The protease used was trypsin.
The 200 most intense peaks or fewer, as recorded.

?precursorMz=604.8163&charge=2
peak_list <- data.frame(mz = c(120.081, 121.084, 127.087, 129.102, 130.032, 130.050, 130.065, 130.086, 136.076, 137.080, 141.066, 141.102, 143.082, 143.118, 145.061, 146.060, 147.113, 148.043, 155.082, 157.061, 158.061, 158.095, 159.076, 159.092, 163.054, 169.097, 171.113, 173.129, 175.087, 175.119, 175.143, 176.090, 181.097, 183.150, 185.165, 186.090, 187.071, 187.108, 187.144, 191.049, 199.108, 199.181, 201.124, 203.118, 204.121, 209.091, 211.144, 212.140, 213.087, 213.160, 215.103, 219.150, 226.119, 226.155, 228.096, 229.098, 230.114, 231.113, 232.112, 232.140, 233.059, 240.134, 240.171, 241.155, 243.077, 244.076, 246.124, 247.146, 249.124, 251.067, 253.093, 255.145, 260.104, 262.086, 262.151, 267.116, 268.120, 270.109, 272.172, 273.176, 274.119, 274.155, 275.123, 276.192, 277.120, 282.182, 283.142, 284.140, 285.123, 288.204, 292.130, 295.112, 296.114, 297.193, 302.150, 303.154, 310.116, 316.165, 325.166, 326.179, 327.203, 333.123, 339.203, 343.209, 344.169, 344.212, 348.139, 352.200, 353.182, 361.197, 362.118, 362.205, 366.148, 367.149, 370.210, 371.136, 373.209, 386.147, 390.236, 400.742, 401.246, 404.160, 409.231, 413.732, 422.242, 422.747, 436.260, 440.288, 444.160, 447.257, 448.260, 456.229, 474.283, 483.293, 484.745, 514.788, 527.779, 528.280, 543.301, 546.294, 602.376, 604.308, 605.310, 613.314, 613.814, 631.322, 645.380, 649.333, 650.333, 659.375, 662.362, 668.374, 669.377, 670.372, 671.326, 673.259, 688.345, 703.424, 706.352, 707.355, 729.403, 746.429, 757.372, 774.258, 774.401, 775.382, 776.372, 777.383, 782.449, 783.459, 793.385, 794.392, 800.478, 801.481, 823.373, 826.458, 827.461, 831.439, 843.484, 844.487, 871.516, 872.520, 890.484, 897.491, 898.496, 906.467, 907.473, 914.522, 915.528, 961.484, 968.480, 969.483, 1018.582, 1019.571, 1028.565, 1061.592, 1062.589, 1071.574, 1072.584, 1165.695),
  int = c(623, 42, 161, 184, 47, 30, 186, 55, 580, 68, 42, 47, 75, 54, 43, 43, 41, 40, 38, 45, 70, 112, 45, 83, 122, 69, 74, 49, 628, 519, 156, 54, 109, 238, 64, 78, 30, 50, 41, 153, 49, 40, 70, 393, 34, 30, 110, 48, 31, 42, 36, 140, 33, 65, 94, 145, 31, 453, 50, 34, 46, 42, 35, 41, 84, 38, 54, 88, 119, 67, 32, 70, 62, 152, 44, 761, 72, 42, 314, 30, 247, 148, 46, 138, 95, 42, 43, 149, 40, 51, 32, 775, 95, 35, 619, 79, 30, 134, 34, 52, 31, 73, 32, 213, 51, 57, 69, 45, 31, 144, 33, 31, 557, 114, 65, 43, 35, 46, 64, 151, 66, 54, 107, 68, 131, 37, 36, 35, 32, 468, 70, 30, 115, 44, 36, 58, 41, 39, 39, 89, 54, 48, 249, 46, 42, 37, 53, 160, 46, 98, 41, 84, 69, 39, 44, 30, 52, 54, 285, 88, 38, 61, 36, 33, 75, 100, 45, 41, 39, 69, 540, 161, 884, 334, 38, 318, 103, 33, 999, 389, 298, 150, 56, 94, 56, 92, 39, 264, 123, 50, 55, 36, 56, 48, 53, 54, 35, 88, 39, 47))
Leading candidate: M(+15.99)FAPTK(+43.01)IWR
P(correct): 85%
Calculated monoisotopic mass: 1207.6172 Da | Error: +0.7 ppm | Share of listed intensity explained: 36% | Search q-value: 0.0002 | Protein match: Ras2 (PTSG_04610, F2U7X6) | Residues: 101-109 | Observed mass: 1207.618 Da | Stretches of unproven order: none
Peak labels: 175.119 -> y1, 361.197 -> y2, 474.283 -> y3, 645.380 -> y4, 746.429 -> y5, 843.484 -> y6, 422.242 -> y6²⁺, 914.522 -> y7, 1061.592 -> y8, 295.112 -> b2, 366.148 -> b3, 158.095 -> y1-NH3, 344.169 -> y2-NH3, 729.403 -> y5-NH3, 826.458 -> y6-NH3, 413.732 -> y6-NH3²⁺, 897.491 -> y7-NH3, 231.113 -> b2-CH4SO, 302.150 -> b3-CH4SO, 348.139 -> b3-H2O, 267.116 -> a2, 316.165 -> int(FAP), 352.200 -> int(PTK(+43.01)-H2O), 370.210 -> int(PTK(+43.01)), 483.293 -> int(PTK(+43.01)I), 669.377 -> int(PTK(+43.01)IW), 120.081 -> immonium F, 159.092 -> immonium W, 121.084 -> immonium F isotope, 268.120 -> a2 isotope, 296.114 -> b2 isotope, 303.154 -> b3-CH4SO isotope, 367.149 -> b3 isotope, 422.747 -> y6²⁺ isotope, 827.461 -> y6-NH3 isotope, 844.487 -> y6 isotope, 898.496 -> y7-NH3 isotope, 915.528 -> y7 isotope, 1062.589 -> y8 isotope